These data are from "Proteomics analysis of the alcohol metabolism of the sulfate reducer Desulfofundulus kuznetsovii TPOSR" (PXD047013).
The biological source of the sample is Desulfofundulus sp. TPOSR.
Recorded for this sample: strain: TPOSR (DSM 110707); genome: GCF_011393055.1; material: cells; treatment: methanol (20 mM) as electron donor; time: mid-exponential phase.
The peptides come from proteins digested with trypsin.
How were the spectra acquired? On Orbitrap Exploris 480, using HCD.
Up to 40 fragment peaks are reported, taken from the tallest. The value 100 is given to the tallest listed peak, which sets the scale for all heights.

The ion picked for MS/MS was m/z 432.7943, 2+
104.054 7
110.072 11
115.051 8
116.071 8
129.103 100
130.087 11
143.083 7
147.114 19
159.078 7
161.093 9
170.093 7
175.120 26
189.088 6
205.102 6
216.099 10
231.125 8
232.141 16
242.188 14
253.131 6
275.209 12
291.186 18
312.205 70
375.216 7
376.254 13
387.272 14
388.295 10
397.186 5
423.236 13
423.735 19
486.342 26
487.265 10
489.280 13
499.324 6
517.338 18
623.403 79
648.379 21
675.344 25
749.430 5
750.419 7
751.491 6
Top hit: IKHVLVR [98%]
Modified residues: none
Calculated monoisotopic mass: 863.5705 Da
Neutral mass: 863.574 Da
Cleavage: one end was not made by the enzyme
Order taken from the database: L5-V6
Ion assignments: 623.403 (y5); 312.205 (y5++); 175.120 (y1); 486.342 (y4); 387.272 (y3); 242.188 (b2); 376.254 (y6++); 110.072 (imm H); 751.491 (y6)